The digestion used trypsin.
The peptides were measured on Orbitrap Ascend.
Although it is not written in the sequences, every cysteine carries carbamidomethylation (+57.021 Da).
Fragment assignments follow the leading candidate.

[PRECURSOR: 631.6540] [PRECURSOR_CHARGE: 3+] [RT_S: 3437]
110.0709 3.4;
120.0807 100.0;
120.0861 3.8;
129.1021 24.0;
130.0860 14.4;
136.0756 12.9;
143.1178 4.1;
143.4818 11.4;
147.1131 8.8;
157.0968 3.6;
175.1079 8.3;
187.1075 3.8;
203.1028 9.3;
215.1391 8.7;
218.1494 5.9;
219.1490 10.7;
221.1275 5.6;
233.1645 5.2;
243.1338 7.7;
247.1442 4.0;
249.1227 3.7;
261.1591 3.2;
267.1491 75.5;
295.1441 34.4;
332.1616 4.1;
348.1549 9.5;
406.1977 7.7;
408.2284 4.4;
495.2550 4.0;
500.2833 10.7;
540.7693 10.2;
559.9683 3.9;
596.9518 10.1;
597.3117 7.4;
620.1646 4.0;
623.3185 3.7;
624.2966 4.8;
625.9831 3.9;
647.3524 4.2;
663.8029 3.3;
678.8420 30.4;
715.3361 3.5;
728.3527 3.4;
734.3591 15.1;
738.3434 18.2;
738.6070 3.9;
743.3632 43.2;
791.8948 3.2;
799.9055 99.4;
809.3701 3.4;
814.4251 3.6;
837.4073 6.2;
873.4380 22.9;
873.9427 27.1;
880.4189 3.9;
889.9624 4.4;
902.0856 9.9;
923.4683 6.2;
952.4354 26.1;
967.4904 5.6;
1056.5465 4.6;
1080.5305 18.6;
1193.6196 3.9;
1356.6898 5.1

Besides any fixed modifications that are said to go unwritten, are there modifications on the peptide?
Nope.

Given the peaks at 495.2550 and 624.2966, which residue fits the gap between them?
Observed difference: 129.0416. Matching residue: glutamate (E). Residue mass: 129.0426.

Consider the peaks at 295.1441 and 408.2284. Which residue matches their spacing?
gap=113.0843; residue=leucine or isoleucine (L/I); residue mass=113.0841

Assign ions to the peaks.
147.11 (y1 +K); 218.15 (y2 +A); 495.26 (y4 +NY); 624.30 (y5 +E); 738.34 (y6 +N); 837.41 (y7 +V); 952.44 (y8 +D); 1080.53 (y9 +K); 540.77 (y9^2); 1193.62 (y10 +L); 597.31 (y10^2); 1356.69 (y11 +Y); 678.84 (y11^2); 743.36 (y12^2 +E); 799.91 (y13^2 +I); 873.44 (y14^2 +F); 295.14 (b2 +FF); 408.23 (b3 +I); 1056.55 (b8); 129.10 (y1-H2O); 130.09 (y1-NH3); 734.36 (y12-H2O^2); 267.15 (a2); 625.98 (precursor-NH3^3); 215.14 (internal-IE-CO); 233.16 (internal-FI-CO); 243.13 (internal-IE); 261.16 (internal-FI); 406.20 (internal-IEY); 120.08 (imm(F)); 136.08 (imm(Y)); 873.94 (y14^2 M+1)

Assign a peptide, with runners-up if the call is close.
FFIEYLKDVNENYAK
How sure: very high, 99%

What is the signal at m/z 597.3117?
The ion observed at m/z 597.3117 is y10^2. It represents the last 10 residues (LKDVNENYAK), charge 2+.

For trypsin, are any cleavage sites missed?
1, located after K7.